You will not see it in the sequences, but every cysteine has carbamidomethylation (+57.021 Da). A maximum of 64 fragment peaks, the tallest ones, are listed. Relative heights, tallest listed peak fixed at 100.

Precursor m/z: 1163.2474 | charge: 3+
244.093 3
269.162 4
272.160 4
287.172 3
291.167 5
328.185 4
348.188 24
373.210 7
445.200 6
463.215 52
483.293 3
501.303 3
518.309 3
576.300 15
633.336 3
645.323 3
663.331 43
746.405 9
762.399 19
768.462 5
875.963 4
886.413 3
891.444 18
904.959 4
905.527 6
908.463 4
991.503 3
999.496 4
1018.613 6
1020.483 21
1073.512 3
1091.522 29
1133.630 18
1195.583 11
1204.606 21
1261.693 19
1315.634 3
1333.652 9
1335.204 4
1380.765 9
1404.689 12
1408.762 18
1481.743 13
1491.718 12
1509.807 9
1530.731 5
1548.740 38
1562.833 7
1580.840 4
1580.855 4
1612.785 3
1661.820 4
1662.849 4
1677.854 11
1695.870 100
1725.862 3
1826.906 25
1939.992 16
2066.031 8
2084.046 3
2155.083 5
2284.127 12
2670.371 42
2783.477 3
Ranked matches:
1. TIGTKPVAHIDQFTADMLGSAELAEEVSLN[+0.9840]GSGK [confident, 99%]
Modified residues: deamidation on N30
Chemical formula: C150H243N39O54S
Share of listed intensity explained: 86%
Bonds covered: 27 of 33
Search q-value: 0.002
Protein's organism: Mus musculus
Precursor neutral mass: 3486.720 Da
Fragment annotation: y3 (291.167); y4 (348.188); y5 (463.215); y6 (576.300); y7 (663.331); y8 (762.399); y9 (891.444); y10 (1020.483); y11 (1091.522); y12 (1204.606); y13 (1333.652); y14 (1404.689); y15 (1491.718); y16 (1548.740); y17 (1661.820); b3 (272.160); b4 (373.210); b5 (501.303); b8 (768.462); b9 (905.527); b10 (1018.613); b11 (1133.630); b12 (1261.693); b13 (1408.762); b14 (1509.807); b15 (1580.840); b16 (1695.870); b17 (1826.906); b18 (1939.992); b20 (2084.046); b21 (2155.083); b22 (2284.127); y5-H2O (445.200); y7-H2O (645.323); y11-H2O (1073.512); y13-H2O (1315.634); y16-H2O (1530.731); b5-H2O (483.293); b14-H2O 2+ (746.405); b15-H2O (1562.833); b16-H2O (1677.854); b17-H2O 2+ (904.959); b20-H2O (2066.031); a13 (1380.765); internal-DQ (244.093); internal-GTK-H2O (269.162); internal-GTK (287.172); internal-PVAHI (518.309); internal-PVAHID (633.336)

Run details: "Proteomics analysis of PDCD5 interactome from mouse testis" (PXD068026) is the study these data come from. The sample is from Mus musculus. PDCD5 immunoprecipitation from testis; SDS-PAGE, in-gel reduction, alkylation and trypsin digestion; C18 StageTip cleanup; nano-LC on 25 cm C18 column, 30 min gradient; Q Exactive Plus, HCD, data-dependent acquisition. The sample: material: testis; genotype: wild type; extract: PDCD5 immunoprecipitate. Enzyme used for proteolysis: trypsin. Measured on Q Exactive Plus. Fragment peaks have been charge-reduced to 1+ wherever their charge could be determined.